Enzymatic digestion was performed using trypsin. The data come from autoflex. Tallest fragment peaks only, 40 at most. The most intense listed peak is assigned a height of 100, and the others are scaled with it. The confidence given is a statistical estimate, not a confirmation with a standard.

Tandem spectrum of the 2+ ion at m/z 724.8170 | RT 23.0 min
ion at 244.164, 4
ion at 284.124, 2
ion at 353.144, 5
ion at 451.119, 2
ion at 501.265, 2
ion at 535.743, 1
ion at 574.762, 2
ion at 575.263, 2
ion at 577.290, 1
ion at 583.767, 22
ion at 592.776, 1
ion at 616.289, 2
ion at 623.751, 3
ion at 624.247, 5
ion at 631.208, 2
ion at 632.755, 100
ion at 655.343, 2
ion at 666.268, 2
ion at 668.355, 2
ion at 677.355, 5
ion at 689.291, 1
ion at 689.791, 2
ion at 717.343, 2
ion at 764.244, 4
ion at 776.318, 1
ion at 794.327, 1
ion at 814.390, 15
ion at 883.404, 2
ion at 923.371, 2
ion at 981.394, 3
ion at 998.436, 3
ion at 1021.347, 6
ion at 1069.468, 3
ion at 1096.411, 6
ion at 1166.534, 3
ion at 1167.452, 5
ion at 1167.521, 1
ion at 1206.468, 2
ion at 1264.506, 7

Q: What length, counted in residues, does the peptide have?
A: Residues: 13.

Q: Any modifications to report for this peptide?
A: Yes, it bears phosphorylation on S6.

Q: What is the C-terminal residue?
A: Lysine, i.e. K.

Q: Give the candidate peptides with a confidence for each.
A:
1. AIPADS(+79.97)PTDQEPK	99%

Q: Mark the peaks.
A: 244.164 y2+, 501.265 y4+, 616.289 y5+, 717.343 y6+, 814.390 y7+, 981.394 y8+, 1096.411 y9+, 1167.452 y10+, 1264.506 y11+, 632.755 y11++, 689.291 y12++, 883.404 y8-H3PO4+, 998.436 y9-H3PO4+, 1069.468 y10-H3PO4+, 1166.534 y11-H3PO4+, 583.767 y11-H3PO4++, 623.751 y11-H2O++, 624.247 y11-NH3++, 284.124 internal PAD, 451.119 internal PADS(+79.97), 689.791 y12++ 13C